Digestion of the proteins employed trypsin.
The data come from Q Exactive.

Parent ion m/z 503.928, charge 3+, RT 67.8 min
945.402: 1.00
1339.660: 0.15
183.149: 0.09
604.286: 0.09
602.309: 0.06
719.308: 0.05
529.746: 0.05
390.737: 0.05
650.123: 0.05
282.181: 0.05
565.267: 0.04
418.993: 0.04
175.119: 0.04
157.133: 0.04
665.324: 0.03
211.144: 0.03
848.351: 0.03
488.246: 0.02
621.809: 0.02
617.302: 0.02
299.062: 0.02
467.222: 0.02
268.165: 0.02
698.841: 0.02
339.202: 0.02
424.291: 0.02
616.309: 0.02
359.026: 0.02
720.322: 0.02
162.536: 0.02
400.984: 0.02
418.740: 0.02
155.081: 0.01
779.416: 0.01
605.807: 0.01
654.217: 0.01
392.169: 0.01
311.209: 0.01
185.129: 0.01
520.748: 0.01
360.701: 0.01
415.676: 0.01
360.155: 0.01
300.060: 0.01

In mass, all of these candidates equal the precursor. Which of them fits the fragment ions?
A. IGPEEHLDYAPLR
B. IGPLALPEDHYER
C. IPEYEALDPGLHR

B, that is, IGPLALPEDHYER. Matched b and y ions by option: 5 for A, 13 for B and 3 for C.

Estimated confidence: 99%
What each peak is: {"175.12": "y1", "467.22": "y3", "604.29": "y4", "719.31": "y5", "360.16": "y5++", "848.35": "y6", "945.40": "y7", "529.75": "y8++", "565.27": "y9++", "621.81": "y10++", "1339.66": "y11", "698.84": "y12++", "268.17": "b3", "415.68": "y6-H2O++", "520.75": "y8-H2O++", "155.08": "int GP", "157.13": "int LA-CO", "183.15": "int PL-CO", "185.13": "int LA", "211.14": "int PL", "282.18": "int PLA", "339.20": "int GPLA"}